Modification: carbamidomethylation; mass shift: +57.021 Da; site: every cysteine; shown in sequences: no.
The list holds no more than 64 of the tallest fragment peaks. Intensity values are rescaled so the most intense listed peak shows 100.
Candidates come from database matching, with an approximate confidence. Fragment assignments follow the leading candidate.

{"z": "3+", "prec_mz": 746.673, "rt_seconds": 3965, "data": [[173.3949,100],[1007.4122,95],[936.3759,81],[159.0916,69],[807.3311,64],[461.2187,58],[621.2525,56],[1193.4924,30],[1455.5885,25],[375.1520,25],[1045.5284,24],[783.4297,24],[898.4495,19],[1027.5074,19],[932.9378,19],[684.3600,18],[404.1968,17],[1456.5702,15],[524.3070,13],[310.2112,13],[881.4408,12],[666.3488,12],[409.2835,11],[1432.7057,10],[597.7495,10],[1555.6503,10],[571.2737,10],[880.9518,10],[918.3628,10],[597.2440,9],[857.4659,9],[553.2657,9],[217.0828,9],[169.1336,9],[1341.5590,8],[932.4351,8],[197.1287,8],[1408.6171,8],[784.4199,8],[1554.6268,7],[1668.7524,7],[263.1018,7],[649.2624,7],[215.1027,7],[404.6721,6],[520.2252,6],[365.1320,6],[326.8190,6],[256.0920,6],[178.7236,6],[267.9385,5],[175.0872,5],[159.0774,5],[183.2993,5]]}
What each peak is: y8 = 1007.4122, y7 = 936.3759, imm. W = 159.0916, y6 = 807.3311, y4 = 461.2187, y5 = 621.2525, y9 = 1193.4924, y11 = 1455.5885, b4 = 375.1520, b10 = 1045.5284, b8 = 783.4297, b9 = 898.4495, b10-H2O = 1027.5074, b7 = 684.3600, y3 = 404.1968, int. PVLVD = 524.3070, int. PVL = 310.2112, b7-H2O = 666.3488, int. PVLV = 409.2835, y9++ 13C = 597.7495, b6 = 571.2737, y7-H2O = 918.3628, y9++ = 597.2440, b6-H2O = 553.2657, int. DT = 217.0828, int. PV-CO = 169.1336, y15++ = 932.4351, int. PV = 197.1287, int. DF = 263.1018, int. VD = 215.1027, int. DFWA = 520.2252, b3-H2O = 256.0920, b2 = 159.0774
Sequence: ASDTPVLVDFWAEWCGPCK
Est. probability: 0.99
Monoisotopic mass: 2236.9922 Da | Share of listed intensity explained: 74% | Cleavages seen: 13 of 18 | Neutral mass: 2236.997 Da

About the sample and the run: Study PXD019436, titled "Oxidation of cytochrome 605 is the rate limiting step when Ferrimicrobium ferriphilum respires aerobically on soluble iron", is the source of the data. Derived from Ferrimicrobium acidiphilum DSM 19497. Experimental condition: run type: fraction series; strain: DSM 19497; material: cells; fraction: basic reverse phase fraction 01. The proteins were cleaved with trypsin. Acquired on Orbitrap Fusion with HCD.